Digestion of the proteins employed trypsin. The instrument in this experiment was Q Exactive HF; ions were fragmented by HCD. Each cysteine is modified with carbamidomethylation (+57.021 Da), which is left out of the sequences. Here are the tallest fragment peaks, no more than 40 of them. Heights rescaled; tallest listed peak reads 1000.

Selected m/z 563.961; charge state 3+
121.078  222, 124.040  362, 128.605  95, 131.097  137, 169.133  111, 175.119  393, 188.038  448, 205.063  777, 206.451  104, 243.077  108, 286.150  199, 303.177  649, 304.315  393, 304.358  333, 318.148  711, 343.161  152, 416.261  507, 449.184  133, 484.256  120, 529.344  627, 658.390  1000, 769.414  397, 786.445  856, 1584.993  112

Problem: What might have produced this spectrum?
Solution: GM(+15.99)LMVQDLQELIQR, very high

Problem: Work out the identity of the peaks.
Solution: {"658.390": "y5", "786.445": "y6", "205.063": "b2", "318.148": "b3", "303.177": "y2", "529.344": "y4", "416.261": "y3", "769.414": "y6-17", "175.119": "y1", "286.150": "y2-17", "343.161": "internal VQD", "449.184": "b4", "484.256": "b5-64"}

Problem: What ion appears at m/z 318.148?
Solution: At m/z 318.148: b3, corresponding to the first 3 residues (GML), charge 1+.

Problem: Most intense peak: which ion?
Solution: You are looking at y5 at m/z 658.390, which corresponds to the last 5 residues (ELIQR), charge 1+.